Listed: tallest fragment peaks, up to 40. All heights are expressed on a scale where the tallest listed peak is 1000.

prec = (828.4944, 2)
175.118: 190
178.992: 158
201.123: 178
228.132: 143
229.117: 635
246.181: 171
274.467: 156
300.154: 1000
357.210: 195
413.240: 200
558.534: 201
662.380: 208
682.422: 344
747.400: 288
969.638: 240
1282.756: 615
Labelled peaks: 201.123 [a2]; 228.132 [int(QV)]; 229.117 [b2]; 246.181 [y2]; 300.154 [b3]; 357.210 [y3-NH3]; 413.240 [b4]; 682.422 [b6]; 1282.756 [b11]
Candidate: VEAIIRPFKLDQVK (confidence 0.90)
Monoisotopic mass: 1654.9770 Da | Mass error: -1.7 ppm | Matched intensity: 71% | Cleavages seen: 6 of 13 | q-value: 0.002 | Residues whose order the peaks leave open: V1-E2, I5-R6, P7-D11, V13-K14

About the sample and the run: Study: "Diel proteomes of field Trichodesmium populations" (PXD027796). Sample conditions: organism: Trichodesmium; material: colonies of mixed morphology; setting: open ocean surface, subtropical Atlantic; extract: SDS protein extract, tryptic digest. Digested with trypsin. These spectra were measured on Q Exactive HF.